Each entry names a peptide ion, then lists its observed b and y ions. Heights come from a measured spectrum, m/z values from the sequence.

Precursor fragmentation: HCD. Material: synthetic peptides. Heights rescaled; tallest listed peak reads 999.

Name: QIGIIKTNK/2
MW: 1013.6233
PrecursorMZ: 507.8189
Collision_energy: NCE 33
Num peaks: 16
147.113 324 y1
242.150 149 b2
261.156 194 y2
299.171 116 b3
302.195 56 y5^2
358.737 34 y6^2
362.203 441 y3
387.248 179 y7^2
434.766 80 b8^2
443.790 37 y8^2
490.298 619 y4
603.382 655 y5
716.466 86 y6
773.488 999 y7
868.525 64 b8
886.572 69 y8

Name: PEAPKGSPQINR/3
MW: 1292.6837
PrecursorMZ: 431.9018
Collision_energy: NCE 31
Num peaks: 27
175.119 174 y1
227.103 437 b2
262.147 10 b5^2
289.162 174 y2
290.658 15 b6^2
298.140 274 b3
314.182 542 y5^2
334.174 84 b7^2
357.698 9 y6^2
382.701 30 b8^2
395.193 15 b4
402.246 488 y3
446.730 47 b9^2
450.257 281 y8^2
498.783 781 y9^2
523.287 16 b5
530.305 420 y4
534.301 335 y10^2
580.309 15 b6
598.823 211 y11^2
627.357 873 y5
667.341 97 b7
714.389 179 y6
771.411 999 y7
892.452 14 b9
899.506 253 y8
996.559 88 y9

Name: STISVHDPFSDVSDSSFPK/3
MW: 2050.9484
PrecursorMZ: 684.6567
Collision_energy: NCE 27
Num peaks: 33
147.113 64 y1
189.087 203 b2
244.166 297 y2
302.171 19 b3
384.182 21 y7^2
389.203 20 b4
391.234 46 y3
419.209 21 b8^2
433.716 39 y8^2
478.266 40 y4
492.743 37 b9^2
536.259 56 b10^2
565.298 138 y5
593.772 232 b11^2
625.330 56 b6
656.806 46 y12^2
680.325 239 y6
686.823 30 b13^2
740.357 151 b7
767.357 999 y7
782.849 81 y14^2
832.384 36 y15^2
837.410 46 b8
866.425 201 y8
875.900 178 y16^2
932.442 311 y17^2
981.452 182 y9
984.479 128 b9
1068.484 220 y10
1071.510 61 b10
1186.537 286 b11
1285.606 28 b12
1312.606 84 y12